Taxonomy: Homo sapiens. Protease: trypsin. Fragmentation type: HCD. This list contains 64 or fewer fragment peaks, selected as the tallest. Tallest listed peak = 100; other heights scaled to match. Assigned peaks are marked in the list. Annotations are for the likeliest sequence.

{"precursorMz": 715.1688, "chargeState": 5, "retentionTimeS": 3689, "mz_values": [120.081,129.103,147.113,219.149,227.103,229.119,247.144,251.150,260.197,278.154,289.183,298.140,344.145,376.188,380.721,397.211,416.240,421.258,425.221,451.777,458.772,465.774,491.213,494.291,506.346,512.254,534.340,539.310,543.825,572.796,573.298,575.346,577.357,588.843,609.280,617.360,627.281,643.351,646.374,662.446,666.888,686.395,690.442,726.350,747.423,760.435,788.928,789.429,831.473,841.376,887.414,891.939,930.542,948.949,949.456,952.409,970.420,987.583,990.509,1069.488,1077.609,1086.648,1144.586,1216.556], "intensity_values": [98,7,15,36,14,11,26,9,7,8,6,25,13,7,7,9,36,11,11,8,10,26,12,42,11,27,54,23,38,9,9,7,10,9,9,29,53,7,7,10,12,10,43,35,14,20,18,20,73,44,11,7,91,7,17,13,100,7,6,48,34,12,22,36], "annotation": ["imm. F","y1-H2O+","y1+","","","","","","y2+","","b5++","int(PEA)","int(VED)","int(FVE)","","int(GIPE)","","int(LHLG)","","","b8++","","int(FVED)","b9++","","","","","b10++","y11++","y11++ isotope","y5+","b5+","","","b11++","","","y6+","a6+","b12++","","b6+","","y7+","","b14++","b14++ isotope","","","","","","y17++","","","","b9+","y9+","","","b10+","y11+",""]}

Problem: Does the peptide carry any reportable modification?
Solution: Yes. The peptide carries the following: oxidation on M19.

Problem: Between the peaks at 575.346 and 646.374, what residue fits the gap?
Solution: The separation is 71.028, consistent with alanine (A) at residue mass 71.037.

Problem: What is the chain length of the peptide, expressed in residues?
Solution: 32 amino acid residues.

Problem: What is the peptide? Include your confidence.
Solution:
1. RLHLGIPEAVFVEDVDSFM[+15.9949]KQPGNETADTVLK | 99%